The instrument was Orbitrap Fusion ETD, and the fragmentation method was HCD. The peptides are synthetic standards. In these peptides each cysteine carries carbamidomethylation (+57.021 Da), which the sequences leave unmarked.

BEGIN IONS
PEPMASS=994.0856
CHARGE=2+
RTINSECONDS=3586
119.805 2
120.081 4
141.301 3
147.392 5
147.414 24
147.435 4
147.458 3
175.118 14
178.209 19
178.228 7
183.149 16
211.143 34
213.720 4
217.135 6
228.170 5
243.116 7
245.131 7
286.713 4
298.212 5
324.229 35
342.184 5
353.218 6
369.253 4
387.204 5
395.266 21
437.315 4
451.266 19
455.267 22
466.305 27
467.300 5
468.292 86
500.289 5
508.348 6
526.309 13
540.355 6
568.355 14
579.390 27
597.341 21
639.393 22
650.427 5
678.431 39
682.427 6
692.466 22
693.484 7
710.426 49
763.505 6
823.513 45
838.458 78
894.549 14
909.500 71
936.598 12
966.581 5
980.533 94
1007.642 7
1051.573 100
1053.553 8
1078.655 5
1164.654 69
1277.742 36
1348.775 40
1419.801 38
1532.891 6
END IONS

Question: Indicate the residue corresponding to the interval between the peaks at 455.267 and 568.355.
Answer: Spacing 113.088 -> leucine or isoleucine (L/I), residue mass 113.084.

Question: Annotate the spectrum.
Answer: y1 = 175.118, y4 = 468.292, y6 = 678.431, y7 = 838.458, y8 = 909.500, y9 = 980.533, y10 = 1051.573, y11 = 1164.654, y12 = 1277.742, y13 = 1348.775, y14 = 1419.801, y15 = 1532.891, b2 = 245.131, b3 = 342.184, b4 = 455.267, b5 = 568.355, b6 = 639.393, b7 = 710.426, b8 = 823.513, b9 = 936.598, b10 = 1007.642, b11 = 1078.655, y4-17 = 451.266, a2 = 217.135, a5 = 540.355, a7 = 682.427, internal LP-28 = 183.149, internal LP = 211.143, internal LLA = 298.212, internal LPL = 324.229, internal LLAA = 369.253, internal PLLA = 395.266, internal LPLL = 437.315, internal PLLAA = 466.305, internal PLLAAL = 579.390

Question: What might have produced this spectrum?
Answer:
* MLPLLAALLAAACPLPPVR (confident)

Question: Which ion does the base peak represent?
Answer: The identity of the m/z 1051.573 peak is y10: the last 10 residues (AAACPLPPVR), charge 1+.

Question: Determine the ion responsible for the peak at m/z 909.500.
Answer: Peak m/z 909.500 -> y8: the last 8 residues (ACPLPPVR), charge 1+.

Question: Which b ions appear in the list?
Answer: b2, b3, b4, b5, b6, b7, b8, b9, b10 and b11.